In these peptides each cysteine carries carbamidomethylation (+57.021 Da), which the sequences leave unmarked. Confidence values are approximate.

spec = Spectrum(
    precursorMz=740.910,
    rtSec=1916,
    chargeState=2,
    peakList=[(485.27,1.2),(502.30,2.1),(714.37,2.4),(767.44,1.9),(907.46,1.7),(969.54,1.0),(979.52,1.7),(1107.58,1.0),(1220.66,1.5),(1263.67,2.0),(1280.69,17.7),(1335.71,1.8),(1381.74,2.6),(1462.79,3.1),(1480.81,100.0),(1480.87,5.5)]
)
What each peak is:
502.30  y4+
714.37  y6+
969.54  y8+
485.27  y8++
1280.69  y11+
1381.74  y12+
767.44  b7+
979.52  b9+
1107.58  b10+
1220.66  b11+
1263.67  y11-NH3+
1480.81  prec+
Best hit: VTPVDRVPDQLNK
Probability: 99%
Modified residues: none; Molecular formula: C64H109N19O21; Theoretical neutral mass: 1479.8045 Da; Share of listed intensity explained: 92%; Residues whose order the peaks leave open: P3-D5, R6-V7, P8-D9, N12-K13

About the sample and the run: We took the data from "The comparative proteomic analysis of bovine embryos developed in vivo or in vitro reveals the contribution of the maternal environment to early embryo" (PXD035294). The sample originates from Bos taurus. The study compares the proteome of bovine embryos developed in vivo (recovered from superovulated, inseminated donors) with embryos produced in vitro, to assess the maternal contribution to early development. Pools of 4 grade-1 embryos at five stages (4-6 cell, 8-12 cell, morula, compact morula, blastocyst) were analysed by label-free quantitative nanoLC-MS/MS, with 3-4 pools per origin and stage. Recorded for this sample: material: pool of 4 embryos; time: blastocyst. The protease used was trypsin. Note that the instrument was timsTOF.